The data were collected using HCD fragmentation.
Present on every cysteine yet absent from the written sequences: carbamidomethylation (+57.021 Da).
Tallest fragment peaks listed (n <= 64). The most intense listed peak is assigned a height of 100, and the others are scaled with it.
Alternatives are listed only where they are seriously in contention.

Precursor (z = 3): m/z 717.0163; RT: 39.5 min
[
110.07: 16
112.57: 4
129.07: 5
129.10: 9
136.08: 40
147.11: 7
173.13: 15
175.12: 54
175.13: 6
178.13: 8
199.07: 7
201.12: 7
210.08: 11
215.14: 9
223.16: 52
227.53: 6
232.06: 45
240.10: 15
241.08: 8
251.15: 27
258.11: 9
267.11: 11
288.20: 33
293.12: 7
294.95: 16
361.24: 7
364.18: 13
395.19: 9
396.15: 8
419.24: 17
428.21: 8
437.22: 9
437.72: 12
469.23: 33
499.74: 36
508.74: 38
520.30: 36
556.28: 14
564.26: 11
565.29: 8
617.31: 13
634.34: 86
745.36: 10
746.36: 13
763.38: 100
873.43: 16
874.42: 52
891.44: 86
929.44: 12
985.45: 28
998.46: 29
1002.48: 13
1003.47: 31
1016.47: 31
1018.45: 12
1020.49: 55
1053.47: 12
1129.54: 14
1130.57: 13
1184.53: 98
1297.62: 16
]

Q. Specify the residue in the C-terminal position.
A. Arginine, written R.

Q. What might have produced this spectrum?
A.
1) KLHEEYESLEQENTMLR, probability 0.99

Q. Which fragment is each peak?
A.
m/z 110.07: Imm-H
m/z 136.08: Imm-Y
m/z 173.13: internal SL-CO
m/z 175.12: y1
m/z 201.12: internal SL
m/z 223.16: internal LH-CO
m/z 240.10: internal EQ-H2O
m/z 251.15: internal LH
m/z 258.11: internal EQ
m/z 267.11: internal HE
m/z 288.20: y2
m/z 293.12: internal EY
m/z 361.24: b3-H2O
m/z 396.15: internal HEE
m/z 419.24: y3
m/z 437.22: y7-H2O^2
m/z 499.74: b8-H2O^2
m/z 508.74: b8^2
m/z 520.30: y4
m/z 556.28: b9-H2O^2
m/z 565.29: b9^2
m/z 617.31: y5-NH3
m/z 634.34: y5
m/z 745.36: y6-H2O
m/z 746.36: y6-NH3
m/z 763.38: y6
m/z 873.43: y7-H2O
m/z 874.42: y7-NH3
m/z 891.44: y7
m/z 929.44: b7
m/z 998.46: b8-H2O
m/z 1002.48: y8-H2O
m/z 1003.47: y8-NH3
m/z 1016.47: b8
m/z 1020.49: y8

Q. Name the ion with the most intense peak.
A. Ion y6 is the peak at m/z 763.38: the last 6 residues (ENTMLR), charge 1+.